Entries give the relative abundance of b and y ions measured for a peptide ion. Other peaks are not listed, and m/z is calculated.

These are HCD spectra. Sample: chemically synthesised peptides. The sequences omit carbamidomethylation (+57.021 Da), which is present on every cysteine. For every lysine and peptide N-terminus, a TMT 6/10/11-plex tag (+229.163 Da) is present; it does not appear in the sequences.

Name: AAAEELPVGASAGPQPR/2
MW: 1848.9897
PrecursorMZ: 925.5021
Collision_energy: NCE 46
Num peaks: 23
175.1190 180 y1
272.1717 270 y2
301.2073 999 b1
372.2444 869 b2
400.2303 10 y3
443.2816 639 b3
497.2831 110 y4
554.3045 130 y5
572.3242 909 b4
625.3416 100 y6
701.3668 919 b5
712.3737 50 y7
783.4108 40 y8
814.4508 320 b6
840.4323 80 y9
911.5035 30 b7
939.5007 30 y10
1010.5720 20 b8
1036.5535 170 y11
1067.5934 10 b9
1149.6375 60 y12
1278.6801 30 y13
1549.7969 10 y16

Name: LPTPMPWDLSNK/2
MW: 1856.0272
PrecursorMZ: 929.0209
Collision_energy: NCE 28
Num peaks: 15
343.2543 999 b1
376.2757 161 y1
490.3187 64 y2
541.3547 226 b3
544.8005 64 y7 2+
577.3507 64 y3
658.8472 129 y9 2+
690.4348 290 y4
757.8974 354 y11 2+
769.4479 129 b5
805.4617 64 y5
1088.5938 226 y7
1167.6069 97 b8
1316.6870 193 y9
1514.7875 516 y11

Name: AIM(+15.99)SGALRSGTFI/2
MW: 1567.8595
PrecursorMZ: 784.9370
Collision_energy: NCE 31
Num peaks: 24
132.1019 10 y1
279.1703 290 y2
301.2073 999 b1
380.2180 20 y3
414.2914 849 b2
523.3049 310 b8 2+
524.2715 40 y5
561.3268 150 b3
566.8209 70 b9 2+
578.2950 20 y11 2+
595.3317 40 b10 2+
645.8555 200 b11 2+
648.3588 100 b4
680.3726 80 y6
705.3802 170 b5
719.3897 370 b12 2+
776.4174 559 b6
793.4567 70 y7
864.4938 40 y8
889.5015 100 b7
921.5153 190 y9
1008.5472 240 y10
1155.5826 120 y11
1268.6667 90 y12